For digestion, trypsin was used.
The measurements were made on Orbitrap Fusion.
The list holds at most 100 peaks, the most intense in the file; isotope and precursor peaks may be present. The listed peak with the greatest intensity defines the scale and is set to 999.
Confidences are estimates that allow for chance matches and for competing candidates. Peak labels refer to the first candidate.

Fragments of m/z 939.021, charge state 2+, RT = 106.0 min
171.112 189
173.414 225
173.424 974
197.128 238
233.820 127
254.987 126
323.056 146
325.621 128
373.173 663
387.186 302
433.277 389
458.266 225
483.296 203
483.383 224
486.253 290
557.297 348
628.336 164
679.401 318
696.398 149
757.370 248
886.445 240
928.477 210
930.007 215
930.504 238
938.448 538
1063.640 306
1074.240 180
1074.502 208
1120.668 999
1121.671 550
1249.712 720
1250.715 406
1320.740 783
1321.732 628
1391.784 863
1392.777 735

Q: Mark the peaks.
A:
| m/z | ion |
|---|---|
| 171.112 | b2 |
| 373.173 | b4 |
| 387.186 | internal SDIA |
| 433.277 | y4 |
| 486.253 | b5 |
| 557.297 | b6 |
| 628.336 | b7 |
| 679.401 | y6 |
| 696.398 | y14++ |
| 757.370 | b8 |
| 930.007 | parent-H2O++ |
| 930.504 | parent-H2O++ iso1 |
| 1063.640 | y10 |
| 1120.668 | y11 |
| 1121.671 | y11 iso1 |
| 1249.712 | y12 |
| 1250.715 | y12 iso1 |
| 1320.740 | y13 |
| 1321.732 | y13 iso1 |
| 1391.784 | y14 |
| 1392.777 | y14 iso1 |

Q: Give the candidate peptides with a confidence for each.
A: {"AVSDIAAEGGTILFVGTKK": "secure"}

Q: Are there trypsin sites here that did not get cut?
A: Yes, 1: after K18.